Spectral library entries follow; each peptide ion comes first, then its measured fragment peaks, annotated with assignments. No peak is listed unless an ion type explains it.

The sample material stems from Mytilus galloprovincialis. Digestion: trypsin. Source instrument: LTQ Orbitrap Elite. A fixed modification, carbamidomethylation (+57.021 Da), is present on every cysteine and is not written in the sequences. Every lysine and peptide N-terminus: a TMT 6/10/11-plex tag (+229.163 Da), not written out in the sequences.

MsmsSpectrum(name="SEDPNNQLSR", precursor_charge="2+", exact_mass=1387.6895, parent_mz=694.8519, moz=[158.092, 175.119, 230.170, 262.151, 317.203, 446.244, 454.204, 561.272, 714.356, 772.369, 811.406, 828.433, 869.385, 886.413, 943.457, 1014.464], y=[3.1, 10.9, 13.4, 2.8, 5.2, 5.3, 3.6, 52.4, 3.5, 8.6, 7.3, 100.0, 2.8, 13.6, 5.1, 5.3], assignment=["y1-NH3", "y1", "whole tag", "y2", "b1", "b2", "PNNQ internal", "b3", "y6-NH3", "b5", "y7-NH3", "y7", "b6-NH3", "b6", "y8", "b7"])
Estimated confidence: 99%

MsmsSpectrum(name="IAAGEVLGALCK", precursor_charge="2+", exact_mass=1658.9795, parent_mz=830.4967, moz=[230.170, 315.258, 343.254, 376.275, 414.291, 536.307, 643.399, 649.390, 671.391, 742.463, 770.459, 777.447, 883.538, 890.530, 940.569, 1011.594, 1175.654, 1246.698, 1317.738], y=[100.0, 20.1, 20.4, 10.0, 16.1, 15.4, 8.3, 12.4, 35.7, 10.0, 32.4, 18.5, 7.5, 29.2, 21.4, 8.6, 18.2, 17.1, 31.9], assignment=["whole tag", "a1", "b1", "y1", "b2", "y2", "a5", "y3", "b5", "a6", "b6", "y5", "b7", "y6", "b8", "b9", "y9", "y10", "y11"])
Estimated confidence: 99%

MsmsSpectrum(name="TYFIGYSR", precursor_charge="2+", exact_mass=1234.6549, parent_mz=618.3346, moz=[120.081, 136.076, 158.092, 175.119, 230.170, 245.124, 303.223, 331.218, 466.285, 482.237, 494.281, 595.321, 613.353, 641.348, 742.389, 754.434, 811.455, 905.451], y=[23.7, 68.7, 21.6, 53.3, 100.0, 35.5, 14.4, 26.8, 11.1, 14.8, 48.3, 15.6, 29.8, 81.5, 22.7, 14.7, 69.0, 34.2], assignment=["imm F", "imm Y", "y1-NH3", "y1", "whole tag", "y2-NH3", "a1", "b1", "a2", "y4", "b2", "y5", "a3", "b3", "y6", "b4", "b5", "y7"])
Estimated confidence: 99%